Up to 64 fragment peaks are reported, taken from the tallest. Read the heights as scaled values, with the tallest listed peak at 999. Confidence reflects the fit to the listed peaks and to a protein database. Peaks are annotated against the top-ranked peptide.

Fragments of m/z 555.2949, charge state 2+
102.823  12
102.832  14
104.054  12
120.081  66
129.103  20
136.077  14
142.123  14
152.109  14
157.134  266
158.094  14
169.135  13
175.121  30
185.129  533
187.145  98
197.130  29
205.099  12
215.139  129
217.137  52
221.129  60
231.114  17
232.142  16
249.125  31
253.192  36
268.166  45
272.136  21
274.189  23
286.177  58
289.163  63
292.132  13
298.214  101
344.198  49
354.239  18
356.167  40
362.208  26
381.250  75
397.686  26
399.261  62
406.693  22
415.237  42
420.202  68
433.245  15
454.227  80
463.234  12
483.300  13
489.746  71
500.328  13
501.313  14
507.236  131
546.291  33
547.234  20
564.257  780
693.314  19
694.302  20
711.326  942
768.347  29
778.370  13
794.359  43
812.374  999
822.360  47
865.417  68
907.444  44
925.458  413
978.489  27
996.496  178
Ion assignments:
175.121 y1 +R
232.142 y2 +G
289.163 y3 +G
420.202 y4 +M
507.236 y5 +S
564.257 y6 +G
711.326 y7 +F
356.167 y7++
812.374 y8 +T
406.693 y8++
925.458 y9 +L
463.234 y9++
996.496 y10 +A
185.129 b2 +LA
298.214 b3 +L
399.261 b4 +T
158.094 y1-NH3
272.136 y3-NH3
547.234 y6-NH3
693.314 y7-H2O
694.302 y7-NH3
794.359 y8-H2O
397.686 y8-H2O++
907.444 y9-H2O
454.227 y9-H2O++
978.489 y10-H2O
489.746 y10-H2O++
381.250 b4-H2O
157.134 a2
546.291 precursor-H2O++
187.145 int LT-CO
197.130 int LT-H2O
205.099 int FG
215.139 int LT
221.129 int TF-CO
231.114 int TF-H2O
249.125 int TF
268.166 int ALT-H2O
286.177 int ALT
292.132 int FGS
344.198 int LTF-H2O
362.208 int LTF
433.245 int ALTF
104.054 immonium M
120.081 immonium F
Rank 1: LALTFGSMGGR
Estimated confidence: 99%
Modified residues: none
Molecular formula: C48H80N14O14S
Mass error: +4.8 ppm
Explained intensity: 93%
Bonds covered: 10 of 10
Protein: Type A flavoprotein (MMP1134, Q6LY57)
Organism: Methanococcus maripaludis

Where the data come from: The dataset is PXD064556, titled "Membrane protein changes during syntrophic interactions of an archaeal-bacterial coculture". Organisms in this study: Nitratidesulfovibrio vulgaris str. Hildenborough and Methanococcus maripaludis S2. enzyme=trypsin. Data were collected with HCD fragmentation on Orbitrap Exploris 480.